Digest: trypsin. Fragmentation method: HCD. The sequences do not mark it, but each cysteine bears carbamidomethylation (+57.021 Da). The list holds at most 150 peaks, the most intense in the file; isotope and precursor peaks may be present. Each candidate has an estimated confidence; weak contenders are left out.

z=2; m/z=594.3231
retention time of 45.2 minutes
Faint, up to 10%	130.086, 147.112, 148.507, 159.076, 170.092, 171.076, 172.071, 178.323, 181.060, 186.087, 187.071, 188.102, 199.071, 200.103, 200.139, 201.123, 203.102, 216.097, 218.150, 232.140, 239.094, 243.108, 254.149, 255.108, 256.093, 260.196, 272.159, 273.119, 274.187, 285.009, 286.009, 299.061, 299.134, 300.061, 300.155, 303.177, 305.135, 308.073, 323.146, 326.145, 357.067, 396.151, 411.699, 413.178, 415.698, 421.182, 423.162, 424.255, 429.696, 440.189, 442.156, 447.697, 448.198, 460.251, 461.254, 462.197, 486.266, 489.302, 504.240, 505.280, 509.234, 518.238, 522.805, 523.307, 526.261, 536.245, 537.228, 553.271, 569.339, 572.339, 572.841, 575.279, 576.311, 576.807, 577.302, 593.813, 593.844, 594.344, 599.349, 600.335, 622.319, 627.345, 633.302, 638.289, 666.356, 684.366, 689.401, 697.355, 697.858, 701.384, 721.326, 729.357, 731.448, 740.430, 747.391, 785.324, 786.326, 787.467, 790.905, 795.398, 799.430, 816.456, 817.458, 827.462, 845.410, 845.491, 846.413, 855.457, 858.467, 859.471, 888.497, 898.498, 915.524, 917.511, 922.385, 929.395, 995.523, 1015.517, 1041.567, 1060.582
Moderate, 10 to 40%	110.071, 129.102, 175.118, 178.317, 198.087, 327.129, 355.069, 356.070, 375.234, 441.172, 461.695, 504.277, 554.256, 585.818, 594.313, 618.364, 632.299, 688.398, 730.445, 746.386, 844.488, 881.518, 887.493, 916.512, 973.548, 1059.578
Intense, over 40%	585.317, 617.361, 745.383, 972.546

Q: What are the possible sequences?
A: QSGANIIETVR, 0.99

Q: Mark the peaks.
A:
  175.118 y1
  186.087 internal AN
  188.102 a2
  198.087 b2-18
  199.071 b2-17
  201.123 internal TV
  216.097 b2
  243.108 internal GAN
  255.108 b3-18
  256.093 b3-17
  273.119 b3
  274.187 y2
  326.145 b4-18
  327.129 b4-17
  375.234 y3
  440.189 b5-18
  441.172 b5-17
  486.266 y4-18
  504.277 y4
  505.280 y4 isotope
  553.271 b6-18
  554.256 b6-17
  585.317 parent-18^2
  585.818 parent-18^2 isotope
  599.349 y5-18
  600.335 y5-17
  617.361 y5
  618.364 y5 isotope
  666.356 b7-18
  684.366 b7
  730.445 y6
  731.448 y6 isotope
  795.398 b8-18
  827.462 y7-17
  844.488 y7
  845.491 y7 isotope
  898.498 y8-17
  915.524 y8
  972.546 y9
  973.548 y9 isotope
  995.523 b10-18
  1041.567 y10-18
  1059.578 y10
  1060.582 y10 isotope

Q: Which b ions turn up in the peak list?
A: b2, b3 and b7.

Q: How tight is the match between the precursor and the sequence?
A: The m/z calculates to 594.3226, so the error is +0.9 ppm.

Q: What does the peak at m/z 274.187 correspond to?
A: You are looking at y2 at m/z 274.187, which corresponds to the last 2 residues (VR), charge 1+.